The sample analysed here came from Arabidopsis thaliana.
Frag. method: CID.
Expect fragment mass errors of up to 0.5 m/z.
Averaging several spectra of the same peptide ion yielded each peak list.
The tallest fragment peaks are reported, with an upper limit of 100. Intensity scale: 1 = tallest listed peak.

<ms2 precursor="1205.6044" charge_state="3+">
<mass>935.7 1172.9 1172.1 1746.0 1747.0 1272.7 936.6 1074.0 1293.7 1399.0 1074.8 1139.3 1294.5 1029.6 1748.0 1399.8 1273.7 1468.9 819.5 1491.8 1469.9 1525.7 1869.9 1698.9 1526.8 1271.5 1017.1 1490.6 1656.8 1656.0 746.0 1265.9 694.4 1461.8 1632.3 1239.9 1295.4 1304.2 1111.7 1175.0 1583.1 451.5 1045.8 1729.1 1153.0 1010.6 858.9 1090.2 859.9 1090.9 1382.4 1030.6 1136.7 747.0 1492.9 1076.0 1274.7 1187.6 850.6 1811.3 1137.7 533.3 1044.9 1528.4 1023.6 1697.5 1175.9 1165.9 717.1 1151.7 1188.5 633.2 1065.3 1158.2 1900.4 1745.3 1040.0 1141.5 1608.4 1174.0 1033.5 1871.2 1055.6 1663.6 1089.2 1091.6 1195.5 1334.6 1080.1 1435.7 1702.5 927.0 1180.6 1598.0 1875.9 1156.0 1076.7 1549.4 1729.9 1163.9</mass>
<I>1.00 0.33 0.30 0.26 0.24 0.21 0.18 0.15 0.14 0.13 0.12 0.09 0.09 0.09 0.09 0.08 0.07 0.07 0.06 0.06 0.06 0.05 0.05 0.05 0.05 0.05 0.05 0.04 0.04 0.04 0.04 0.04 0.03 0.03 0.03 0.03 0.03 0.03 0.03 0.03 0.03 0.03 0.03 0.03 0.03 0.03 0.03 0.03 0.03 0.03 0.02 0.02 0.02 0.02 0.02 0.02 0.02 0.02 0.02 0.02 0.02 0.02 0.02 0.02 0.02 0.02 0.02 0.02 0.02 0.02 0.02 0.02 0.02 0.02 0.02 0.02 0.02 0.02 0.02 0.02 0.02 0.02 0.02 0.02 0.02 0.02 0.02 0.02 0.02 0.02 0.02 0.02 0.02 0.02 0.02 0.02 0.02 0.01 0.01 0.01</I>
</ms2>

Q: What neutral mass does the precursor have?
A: 3613.791 Da, found by subtracting 1.00728 from the m/z and multiplying the difference by 3.

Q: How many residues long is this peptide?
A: Its length is 28 residues.

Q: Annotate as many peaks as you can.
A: 451.5 y1; 694.4 y4; 850.6 y6; 1010.6 y7; 1490.6 y11; 746.0 y11^2+; 1869.9 y15; 935.7 y15^2+; 1017.1 y16^2+; 1045.8 y17^2+; 1074.0 y18^2+; 1172.1 y20^2+; 1293.7 y22^2+; 1399.0 y24^2+; 1491.8 y25^2+; 819.5 b4; 1029.6 b6; 1272.7 b8; 1468.9 b10; 1746.0 b13; 1698.9 y13-NH3; 1030.6 b6 M+1; 1273.7 b8 M+1; 1469.9 b10 M+1; 1747.0 b13 M+1

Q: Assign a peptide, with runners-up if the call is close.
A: (+304.21)-DVNWPIGWPVGGYPGPQGPYYC(+57.02)GVGADK(+304.21)
Est. probability: 99%

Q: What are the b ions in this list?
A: b4, b6, b8, b10 and b13.

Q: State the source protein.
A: Glutamine synthetase cytosolic isozyme 1-3 (GLN1-3, Q9LVI8), residues 138 to 165.